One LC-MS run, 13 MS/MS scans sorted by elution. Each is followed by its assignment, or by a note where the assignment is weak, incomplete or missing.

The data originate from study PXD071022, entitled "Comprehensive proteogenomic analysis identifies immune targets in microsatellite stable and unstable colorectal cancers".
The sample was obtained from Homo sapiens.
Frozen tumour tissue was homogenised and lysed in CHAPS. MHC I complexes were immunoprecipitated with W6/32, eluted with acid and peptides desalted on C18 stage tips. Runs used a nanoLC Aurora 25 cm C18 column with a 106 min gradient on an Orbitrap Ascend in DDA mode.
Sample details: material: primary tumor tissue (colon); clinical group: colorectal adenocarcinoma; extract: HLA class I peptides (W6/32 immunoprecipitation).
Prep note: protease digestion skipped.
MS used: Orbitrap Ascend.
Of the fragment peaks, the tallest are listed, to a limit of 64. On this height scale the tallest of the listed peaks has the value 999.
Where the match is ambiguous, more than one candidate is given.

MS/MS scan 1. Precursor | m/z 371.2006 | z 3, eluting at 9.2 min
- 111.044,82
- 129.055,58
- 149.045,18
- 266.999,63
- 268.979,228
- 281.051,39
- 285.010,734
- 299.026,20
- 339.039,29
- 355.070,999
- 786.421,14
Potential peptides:
  EVPTGTKSHR (confidence 35%)
  anything else (confidence 65%)
Measured neutral mass: 1110.580 Da
Peak annotations: 786.42 -> y7

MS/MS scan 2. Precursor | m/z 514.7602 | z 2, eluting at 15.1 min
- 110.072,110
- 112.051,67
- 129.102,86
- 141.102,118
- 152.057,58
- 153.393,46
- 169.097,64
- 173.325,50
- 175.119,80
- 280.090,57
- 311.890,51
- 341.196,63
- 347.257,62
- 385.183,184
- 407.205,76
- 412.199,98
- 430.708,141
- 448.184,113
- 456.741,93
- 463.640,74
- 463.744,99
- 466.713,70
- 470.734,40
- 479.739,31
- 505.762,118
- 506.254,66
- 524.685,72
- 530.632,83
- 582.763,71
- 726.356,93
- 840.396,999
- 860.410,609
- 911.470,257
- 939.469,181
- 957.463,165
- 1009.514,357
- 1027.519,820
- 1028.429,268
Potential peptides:
  APSRANENVA (confidence 90%)
Formula: C41H69N15O16
Precursor error: +1.1 ppm
Measured neutral mass: 1027.506 Da
Residues whose order the peaks leave open: S3-E7
Peak annotations: 860.41 -> y8, 430.71 -> y8++, 957.46 -> y9, 169.10 -> b2, 726.36 -> b7, 840.40 -> b8, 939.47 -> b9, 470.73 -> y9-NH3++, 141.10 -> a2, 911.47 -> a9, 505.76 -> precursor-H2O++, 506.25 -> precursor-NH3++, 341.20 -> internal-PSR

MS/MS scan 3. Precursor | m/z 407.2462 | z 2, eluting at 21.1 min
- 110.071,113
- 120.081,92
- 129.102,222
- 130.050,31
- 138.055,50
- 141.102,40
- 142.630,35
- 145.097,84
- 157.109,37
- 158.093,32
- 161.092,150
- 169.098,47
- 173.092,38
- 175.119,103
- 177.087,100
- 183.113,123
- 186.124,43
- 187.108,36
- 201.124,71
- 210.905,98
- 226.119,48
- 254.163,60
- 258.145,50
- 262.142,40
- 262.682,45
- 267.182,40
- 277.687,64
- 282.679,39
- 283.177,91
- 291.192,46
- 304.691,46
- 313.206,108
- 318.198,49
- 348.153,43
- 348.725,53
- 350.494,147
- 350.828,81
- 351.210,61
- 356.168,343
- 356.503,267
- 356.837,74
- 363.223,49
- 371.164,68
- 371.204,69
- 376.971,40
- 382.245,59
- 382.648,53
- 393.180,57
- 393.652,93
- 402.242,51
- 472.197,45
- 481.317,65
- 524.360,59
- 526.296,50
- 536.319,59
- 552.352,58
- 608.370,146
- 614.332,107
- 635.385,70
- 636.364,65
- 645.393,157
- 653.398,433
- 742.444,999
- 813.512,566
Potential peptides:
  APGKVVTAA (confidence 85%)
  anything else (confidence 15%)
Formula: C36H64N10O11
Precursor error: +2.8 ppm
Measured neutral mass: 812.478 Da
Residues whose order the peaks leave open: K4-V6
Peak annotations: 161.09 -> y2, 262.14 -> y3, 645.39 -> y7, 742.44 -> y8, 169.10 -> b2, 226.12 -> b3, 552.35 -> b6, 653.40 -> b7, 635.39 -> b7-H2O, 318.20 -> b7-H2O++, 141.10 -> a2, 524.36 -> a6, 283.18 -> internal-PGK, 382.25 -> internal-PGKV, 481.32 -> internal-PGKVV

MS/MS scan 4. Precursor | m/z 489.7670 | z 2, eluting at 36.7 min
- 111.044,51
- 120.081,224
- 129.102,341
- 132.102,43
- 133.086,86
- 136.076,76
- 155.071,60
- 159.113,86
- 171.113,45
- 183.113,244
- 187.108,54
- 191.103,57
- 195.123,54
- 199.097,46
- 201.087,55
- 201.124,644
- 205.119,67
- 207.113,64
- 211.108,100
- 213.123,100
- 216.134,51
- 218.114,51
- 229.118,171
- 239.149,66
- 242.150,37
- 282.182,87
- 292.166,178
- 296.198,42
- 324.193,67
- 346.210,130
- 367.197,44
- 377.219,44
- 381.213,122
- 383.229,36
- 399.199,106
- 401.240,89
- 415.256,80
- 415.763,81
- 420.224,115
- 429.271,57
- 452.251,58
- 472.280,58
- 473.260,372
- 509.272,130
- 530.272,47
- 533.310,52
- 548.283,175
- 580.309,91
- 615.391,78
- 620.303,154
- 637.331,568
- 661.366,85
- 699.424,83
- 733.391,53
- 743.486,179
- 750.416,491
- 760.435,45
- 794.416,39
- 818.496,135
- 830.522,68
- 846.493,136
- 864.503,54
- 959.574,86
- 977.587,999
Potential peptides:
  EVIGAYKQA (confidence 99%)
Formula: C44H71N11O14
Precursor error: +1.3 ppm
Measured neutral mass: 977.519 Da
Residues whose order the peaks leave open: E1-V2, Q8-A9
Peak annotations: 218.11 -> y2, 346.21 -> y3, 509.27 -> y4, 580.31 -> y5, 637.33 -> y6, 750.42 -> y7, 229.12 -> b2, 381.21 -> b7++, 201.09 -> y2-NH3, 620.30 -> y6-NH3, 733.39 -> y7-NH3, 367.20 -> y7-NH3++, 211.11 -> b2-H2O, 324.19 -> b3-H2O, 452.25 -> b5-H2O, 201.12 -> a2, 242.15 -> internal-IGA, 420.22 -> internal-YKQ, 136.08 -> imm. Y

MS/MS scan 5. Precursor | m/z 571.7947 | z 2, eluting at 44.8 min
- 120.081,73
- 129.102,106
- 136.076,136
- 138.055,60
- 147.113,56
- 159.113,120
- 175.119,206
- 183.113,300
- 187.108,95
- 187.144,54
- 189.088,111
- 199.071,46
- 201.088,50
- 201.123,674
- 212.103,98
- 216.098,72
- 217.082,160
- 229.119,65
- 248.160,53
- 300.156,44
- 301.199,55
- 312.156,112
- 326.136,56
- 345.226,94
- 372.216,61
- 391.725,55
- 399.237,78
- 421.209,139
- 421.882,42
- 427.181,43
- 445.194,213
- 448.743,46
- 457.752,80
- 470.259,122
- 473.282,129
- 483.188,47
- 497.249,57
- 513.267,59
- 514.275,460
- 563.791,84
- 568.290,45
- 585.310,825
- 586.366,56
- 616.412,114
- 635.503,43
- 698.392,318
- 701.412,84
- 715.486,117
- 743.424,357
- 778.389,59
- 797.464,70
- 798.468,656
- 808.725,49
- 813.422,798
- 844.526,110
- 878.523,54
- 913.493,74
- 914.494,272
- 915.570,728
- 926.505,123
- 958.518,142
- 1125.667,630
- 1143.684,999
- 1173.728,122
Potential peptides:
  DTIDIAPNQR (confidence 99%)
Formula: C47H79N15O18
Precursor error: +1.8 ppm
Measured neutral mass: 1141.575 Da
Residues whose order the peaks leave open: D1-T2, P7-Q9
Peak annotations: 175.12 -> y1, 514.28 -> y4, 585.31 -> y5, 698.39 -> y6, 813.42 -> y7, 926.51 -> y8, 217.08 -> b2, 445.19 -> b4, 497.25 -> y4-NH3, 199.07 -> b2-H2O, 312.16 -> b3-H2O, 427.18 -> b4-H2O, 189.09 -> a2, 300.16 -> internal-DIA
Further peaks fit a co-eluting peptide: EVDPNIQAVR (2+, m/z 570.80): 229.12 -> b2, 345.23 -> y3, 473.28 -> y4, 586.37 -> y5, 797.46 -> y7

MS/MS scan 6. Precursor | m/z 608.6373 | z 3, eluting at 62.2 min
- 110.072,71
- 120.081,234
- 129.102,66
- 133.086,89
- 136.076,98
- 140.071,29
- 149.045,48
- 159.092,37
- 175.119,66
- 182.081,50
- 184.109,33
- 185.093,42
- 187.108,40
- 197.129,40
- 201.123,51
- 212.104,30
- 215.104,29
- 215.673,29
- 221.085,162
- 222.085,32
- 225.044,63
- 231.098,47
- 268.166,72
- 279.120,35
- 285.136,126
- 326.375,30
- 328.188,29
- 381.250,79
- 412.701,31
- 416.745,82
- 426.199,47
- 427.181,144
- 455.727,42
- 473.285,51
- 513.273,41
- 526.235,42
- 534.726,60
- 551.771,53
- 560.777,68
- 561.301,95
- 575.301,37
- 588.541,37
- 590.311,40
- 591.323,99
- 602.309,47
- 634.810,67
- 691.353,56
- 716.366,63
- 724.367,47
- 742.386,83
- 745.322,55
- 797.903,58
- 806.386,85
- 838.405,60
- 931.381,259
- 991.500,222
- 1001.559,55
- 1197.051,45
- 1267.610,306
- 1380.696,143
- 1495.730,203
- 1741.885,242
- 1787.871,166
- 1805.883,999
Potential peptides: unassigned
Measured neutral mass: 1822.890 Da

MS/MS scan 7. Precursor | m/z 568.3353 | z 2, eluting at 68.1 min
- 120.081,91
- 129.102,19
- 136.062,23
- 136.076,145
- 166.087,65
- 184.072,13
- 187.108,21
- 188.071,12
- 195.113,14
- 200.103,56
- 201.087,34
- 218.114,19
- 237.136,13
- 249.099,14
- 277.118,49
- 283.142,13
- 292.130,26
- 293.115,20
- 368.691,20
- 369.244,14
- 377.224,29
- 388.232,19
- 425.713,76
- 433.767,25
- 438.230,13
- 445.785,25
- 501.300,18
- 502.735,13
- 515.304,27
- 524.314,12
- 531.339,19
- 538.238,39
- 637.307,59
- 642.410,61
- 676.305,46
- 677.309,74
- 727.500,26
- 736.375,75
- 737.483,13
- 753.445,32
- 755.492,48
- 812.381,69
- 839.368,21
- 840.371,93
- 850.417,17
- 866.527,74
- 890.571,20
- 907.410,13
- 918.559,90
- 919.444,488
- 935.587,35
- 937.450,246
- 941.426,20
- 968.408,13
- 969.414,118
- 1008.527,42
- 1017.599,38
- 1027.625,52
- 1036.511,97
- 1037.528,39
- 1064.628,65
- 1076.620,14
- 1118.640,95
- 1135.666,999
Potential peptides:
  RPFLKLYQA (confidence 55%)
  anything else (confidence 45%)
Measured neutral mass: 1134.656 Da
Peak annotations: 218.11 -> y2, 642.41 -> b5, 755.49 -> b6, 918.56 -> b7, 200.10 -> y2-H2O, 201.09 -> y2-NH3, 237.14 -> b2-NH3, 737.48 -> b6-H2O, 369.24 -> b6-H2O++, 515.30 -> b8-NH3++, 727.50 -> a6, 1135.67 -> precursor, 120.08 -> imm. F, 136.08 -> imm. Y

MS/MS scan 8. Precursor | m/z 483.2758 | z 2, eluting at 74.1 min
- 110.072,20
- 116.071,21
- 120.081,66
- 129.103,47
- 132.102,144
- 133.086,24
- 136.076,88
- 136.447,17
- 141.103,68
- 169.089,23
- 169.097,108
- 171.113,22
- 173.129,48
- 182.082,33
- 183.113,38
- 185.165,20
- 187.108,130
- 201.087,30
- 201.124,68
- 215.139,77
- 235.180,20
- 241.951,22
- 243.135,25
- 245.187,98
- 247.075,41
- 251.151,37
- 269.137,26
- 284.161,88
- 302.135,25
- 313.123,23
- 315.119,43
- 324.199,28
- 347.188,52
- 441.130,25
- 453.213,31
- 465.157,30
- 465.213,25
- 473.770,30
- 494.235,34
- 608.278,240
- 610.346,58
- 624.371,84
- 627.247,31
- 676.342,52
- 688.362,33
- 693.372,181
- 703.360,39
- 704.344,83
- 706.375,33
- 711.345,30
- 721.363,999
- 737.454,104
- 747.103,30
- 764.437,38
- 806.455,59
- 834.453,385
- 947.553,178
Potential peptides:
  LHQDGGLLL (confidence 90%)
Formula: C43H72N12O13
Precursor error: +3.0 ppm
Measured neutral mass: 964.537 Da
Residues whose order the peaks leave open: L1-H2, Q3-D4
Peak annotations: 132.10 -> y1, 245.19 -> y2, 251.15 -> b2, 494.24 -> b4, 608.28 -> b6, 721.36 -> b7, 834.45 -> b8, 703.36 -> b7-H2O, 704.34 -> b7-NH3, 693.37 -> a7, 806.46 -> a8, 171.11 -> internal-GL, 110.07 -> imm. H

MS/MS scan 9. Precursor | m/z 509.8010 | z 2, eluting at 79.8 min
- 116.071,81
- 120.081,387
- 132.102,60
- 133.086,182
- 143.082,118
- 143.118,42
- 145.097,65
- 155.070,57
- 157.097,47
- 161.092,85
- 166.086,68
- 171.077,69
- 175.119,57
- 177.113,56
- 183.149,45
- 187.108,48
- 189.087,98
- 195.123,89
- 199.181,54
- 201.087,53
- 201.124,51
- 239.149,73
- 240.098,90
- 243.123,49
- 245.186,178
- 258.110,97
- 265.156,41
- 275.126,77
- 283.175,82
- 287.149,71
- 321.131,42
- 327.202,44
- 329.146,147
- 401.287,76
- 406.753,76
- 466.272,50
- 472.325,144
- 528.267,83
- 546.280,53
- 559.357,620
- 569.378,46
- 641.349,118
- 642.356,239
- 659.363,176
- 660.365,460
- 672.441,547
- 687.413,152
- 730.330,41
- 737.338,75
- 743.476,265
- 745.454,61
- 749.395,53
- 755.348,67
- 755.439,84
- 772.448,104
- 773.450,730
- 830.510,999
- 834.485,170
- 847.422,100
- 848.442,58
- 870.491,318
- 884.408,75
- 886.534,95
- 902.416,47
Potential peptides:
  STSALSAILR (confidence 99%)
Formula: C43H79N13O15
Precursor error: +5.5 ppm
Measured neutral mass: 1017.587 Da
Residues whose order the peaks leave open: S1-T2
Peak annotations: 175.12 -> y1, 401.29 -> y3, 472.33 -> y4, 559.36 -> y5, 672.44 -> y6, 743.48 -> y7, 830.51 -> y8, 189.09 -> b2, 406.75 -> y8-H2O++, 171.08 -> b2-H2O, 258.11 -> b3-H2O, 329.15 -> b4-H2O, 161.09 -> a2

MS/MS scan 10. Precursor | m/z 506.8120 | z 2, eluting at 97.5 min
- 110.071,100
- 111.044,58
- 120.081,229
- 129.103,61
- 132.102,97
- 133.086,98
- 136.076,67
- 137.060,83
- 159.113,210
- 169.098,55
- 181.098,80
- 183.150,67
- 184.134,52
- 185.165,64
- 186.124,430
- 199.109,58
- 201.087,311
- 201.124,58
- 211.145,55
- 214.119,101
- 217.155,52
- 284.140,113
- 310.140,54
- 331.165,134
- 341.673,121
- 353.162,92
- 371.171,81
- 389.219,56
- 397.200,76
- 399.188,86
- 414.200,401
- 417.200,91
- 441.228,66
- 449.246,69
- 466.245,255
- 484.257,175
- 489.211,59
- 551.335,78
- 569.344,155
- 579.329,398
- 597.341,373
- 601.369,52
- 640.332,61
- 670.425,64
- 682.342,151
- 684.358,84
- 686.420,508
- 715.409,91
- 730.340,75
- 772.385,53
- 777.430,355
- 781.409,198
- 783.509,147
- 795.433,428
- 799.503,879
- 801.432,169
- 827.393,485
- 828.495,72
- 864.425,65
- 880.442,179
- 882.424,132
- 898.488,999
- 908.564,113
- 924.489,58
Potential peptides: no peptide assigned
Measured neutral mass: 1011.609 Da

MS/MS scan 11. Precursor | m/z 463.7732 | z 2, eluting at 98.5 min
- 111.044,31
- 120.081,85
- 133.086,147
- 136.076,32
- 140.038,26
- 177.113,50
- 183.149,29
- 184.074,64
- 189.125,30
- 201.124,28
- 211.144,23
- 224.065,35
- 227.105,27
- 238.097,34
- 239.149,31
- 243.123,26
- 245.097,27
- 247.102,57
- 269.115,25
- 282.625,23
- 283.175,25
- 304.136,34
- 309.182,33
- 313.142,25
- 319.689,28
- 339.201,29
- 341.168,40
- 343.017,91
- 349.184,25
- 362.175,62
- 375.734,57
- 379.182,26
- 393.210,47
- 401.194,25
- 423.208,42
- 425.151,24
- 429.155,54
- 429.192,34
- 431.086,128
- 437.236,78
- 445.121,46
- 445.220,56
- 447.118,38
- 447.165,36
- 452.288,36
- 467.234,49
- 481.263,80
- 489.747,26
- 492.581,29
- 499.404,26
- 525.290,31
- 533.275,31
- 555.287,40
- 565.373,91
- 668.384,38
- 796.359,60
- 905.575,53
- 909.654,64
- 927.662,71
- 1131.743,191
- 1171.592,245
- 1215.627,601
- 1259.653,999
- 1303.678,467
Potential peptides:
  LPAGILPM[+15.9949]V (confidence 50%)
  anything else (confidence 50%)
Measured neutral mass: 925.532 Da
Peak annotations: 362.18 -> y3, 211.14 -> b2, 339.20 -> b4, 452.29 -> b5, 565.37 -> b6, 201.12 -> y2-CH4SO, 183.15 -> a2

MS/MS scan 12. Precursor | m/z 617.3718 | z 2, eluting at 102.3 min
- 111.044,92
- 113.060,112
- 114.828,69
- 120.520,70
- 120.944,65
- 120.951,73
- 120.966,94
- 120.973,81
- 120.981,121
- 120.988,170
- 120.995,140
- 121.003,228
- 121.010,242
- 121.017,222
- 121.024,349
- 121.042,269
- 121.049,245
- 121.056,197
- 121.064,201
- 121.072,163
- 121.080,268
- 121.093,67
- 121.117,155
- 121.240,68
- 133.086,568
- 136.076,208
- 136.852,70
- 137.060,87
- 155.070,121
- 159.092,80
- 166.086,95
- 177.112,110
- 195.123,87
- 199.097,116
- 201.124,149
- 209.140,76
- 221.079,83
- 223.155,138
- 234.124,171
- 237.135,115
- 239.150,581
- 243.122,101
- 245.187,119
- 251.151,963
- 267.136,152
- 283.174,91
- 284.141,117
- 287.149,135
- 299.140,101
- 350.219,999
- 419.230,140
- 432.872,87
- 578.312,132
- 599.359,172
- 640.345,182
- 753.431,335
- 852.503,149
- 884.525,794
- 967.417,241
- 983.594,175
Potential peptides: unknown
Measured neutral mass: 1232.729 Da

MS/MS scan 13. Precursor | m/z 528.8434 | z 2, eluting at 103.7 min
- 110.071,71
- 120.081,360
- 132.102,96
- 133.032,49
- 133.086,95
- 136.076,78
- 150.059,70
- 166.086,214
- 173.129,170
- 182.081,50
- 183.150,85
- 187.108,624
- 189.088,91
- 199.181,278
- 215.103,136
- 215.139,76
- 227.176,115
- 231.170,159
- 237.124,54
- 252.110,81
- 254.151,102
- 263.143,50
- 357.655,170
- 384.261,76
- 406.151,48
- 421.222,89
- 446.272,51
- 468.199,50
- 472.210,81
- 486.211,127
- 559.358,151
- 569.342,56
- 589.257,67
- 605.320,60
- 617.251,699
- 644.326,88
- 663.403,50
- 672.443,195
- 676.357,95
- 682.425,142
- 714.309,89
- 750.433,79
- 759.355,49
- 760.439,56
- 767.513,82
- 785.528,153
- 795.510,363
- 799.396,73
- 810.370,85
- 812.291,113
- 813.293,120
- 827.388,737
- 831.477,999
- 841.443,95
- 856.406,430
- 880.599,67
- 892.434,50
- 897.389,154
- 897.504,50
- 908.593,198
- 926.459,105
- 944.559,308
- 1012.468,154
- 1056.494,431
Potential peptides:
  SALILLRAVT (confidence 75%)
  GTILIILTGR (confidence 10%)
  anything else (confidence 15%)
Measured neutral mass: 1055.672 Da
Peak annotations under the best match: 446.27 -> y4, 559.36 -> y5, 672.44 -> y6, 785.53 -> y7, 767.51 -> b7, 384.26 -> b7++, 880.60 -> y8-H2O, 254.15 -> b3-H2O
Further peaks fit a co-eluting peptide: NHSFMPIVL (2+, m/z 529.28): 132.10 -> y1, 231.17 -> y2, 252.11 -> b2, 486.21 -> b4, 617.25 -> b5, 714.31 -> b6, 827.39 -> b7, 926.46 -> b8